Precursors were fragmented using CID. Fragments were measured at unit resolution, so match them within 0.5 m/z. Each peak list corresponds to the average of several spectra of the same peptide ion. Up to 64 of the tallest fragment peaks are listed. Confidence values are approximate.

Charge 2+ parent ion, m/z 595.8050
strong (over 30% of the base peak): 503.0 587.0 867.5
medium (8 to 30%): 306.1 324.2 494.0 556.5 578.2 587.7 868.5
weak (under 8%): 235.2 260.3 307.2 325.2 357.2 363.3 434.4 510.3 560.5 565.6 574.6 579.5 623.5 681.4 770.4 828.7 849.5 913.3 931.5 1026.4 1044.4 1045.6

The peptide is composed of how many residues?
The peptide has 10 residues.

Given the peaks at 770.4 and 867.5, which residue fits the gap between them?
The spacing of 97.1 matches proline (P), whose residue mass is 97.1.

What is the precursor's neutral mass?
1189.595 Da, obtained as 2 × (m/z − 1.00728).

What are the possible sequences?
ADHPFLFCIK [firm, 99%]

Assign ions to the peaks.
587.0 = p-H2O²⁺ | 867.5 = y7 | 503.0 = y8²⁺ | 868.5 = y7 13C | 306.1 = b3-H2O | 324.2 = b3 | 587.7 = p-NH3²⁺ | 1044.4 = b9 | 434.4 = y7²⁺ | 770.4 = y6 | 931.5 = b8 | 681.4 = b6 | 363.3 = y3 | 510.3 = y4 | 1045.6 = b9 13C | 260.3 = y2

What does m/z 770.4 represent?
The peak at m/z 770.4 is assigned to y6, which represents the last 6 residues (FLFCIK), charge 1+.

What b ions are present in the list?
b3, b6, b8 and b9.

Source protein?
Ovalbumin (SERPINB14, P01012), residues 361 to 370.